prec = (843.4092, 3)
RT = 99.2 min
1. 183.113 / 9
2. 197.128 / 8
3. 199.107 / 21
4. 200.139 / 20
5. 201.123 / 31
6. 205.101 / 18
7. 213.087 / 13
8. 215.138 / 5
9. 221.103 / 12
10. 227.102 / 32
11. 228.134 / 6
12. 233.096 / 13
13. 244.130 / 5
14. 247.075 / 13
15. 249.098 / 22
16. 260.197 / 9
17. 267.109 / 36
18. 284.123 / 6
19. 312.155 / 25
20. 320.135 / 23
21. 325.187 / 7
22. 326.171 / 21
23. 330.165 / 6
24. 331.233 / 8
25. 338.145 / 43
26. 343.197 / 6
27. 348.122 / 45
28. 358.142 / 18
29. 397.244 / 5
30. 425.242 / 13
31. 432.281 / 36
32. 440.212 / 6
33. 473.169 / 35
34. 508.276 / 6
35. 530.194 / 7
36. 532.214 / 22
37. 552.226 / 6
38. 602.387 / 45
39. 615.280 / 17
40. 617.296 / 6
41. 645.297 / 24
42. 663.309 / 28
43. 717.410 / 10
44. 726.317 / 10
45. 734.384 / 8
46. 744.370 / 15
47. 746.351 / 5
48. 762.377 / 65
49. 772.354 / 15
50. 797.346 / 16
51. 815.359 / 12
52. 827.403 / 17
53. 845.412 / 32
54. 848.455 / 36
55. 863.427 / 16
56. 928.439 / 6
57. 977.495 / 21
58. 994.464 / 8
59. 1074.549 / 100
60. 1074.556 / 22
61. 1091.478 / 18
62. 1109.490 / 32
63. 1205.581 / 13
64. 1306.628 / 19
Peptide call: EHAPDLVTMDITMPEMDGITALK
Reliability: 0.99
Modified residues: none | Elemental formula: C108H178N26O37S3 | Monoisotopic mass: 2527.2008 Da | Mass error: +2.0 ppm | Matched intensity: 84% | Bond coverage: 17 of 22 | Protein match: Uncharacterized protein (BG04_1097, A0A0B6AHI6) | Taxon: Priestia megaterium
Annotated peaks: {"y2 +LK": 260.197, "y3 +A": 331.233, "y4 +T": 432.281, "y6 +GI": 602.387, "y7 +D": 717.410, "y8 +M": 848.455, "y9 +E": 977.495, "y10 +P": 1074.549, "y11 +M": 1205.581, "y12 +T": 1306.628, "b2 +EH": 267.109, "b3 +A": 338.145, "b6 +PDL": 663.309, "b7 +V": 762.377, "b8 +T": 863.427, "b9 +M": 994.464, "b10 +D": 1109.490, "b2-H2O": 249.098, "b3-H2O": 320.135, "b5-H2O": 532.214, "b6-H2O": 645.297, "b7-H2O": 744.370, "b8-H2O": 845.412, "b10-H2O": 1091.478, "a7": 734.384, "VT-H2O internal": 183.113, "IT-H2O internal": 197.128, "PE-CO internal": 199.107, "VT internal": 201.123, "TM-CO internal": 205.101, "PD internal": 213.087, "IT internal": 215.138, "PE internal": 227.102, "TM internal": 233.096, "MD internal": 247.075, "APD internal": 284.123, "DIT-H2O internal": 312.155, "PDL internal": 326.171, "DIT internal": 330.165, "GITA internal": 343.197, "TMD internal": 348.122, "MPE internal": 358.142, "PDLV internal": 425.242, "PEMD internal": 473.169, "PEMDG internal": 530.194}

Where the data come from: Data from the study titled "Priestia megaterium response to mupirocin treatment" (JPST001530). The sample material stems from Priestia megaterium NBRC 15308 = ATCC 14581. The digest was prepared with trypsin. Instrument for these spectra: Q Exactive.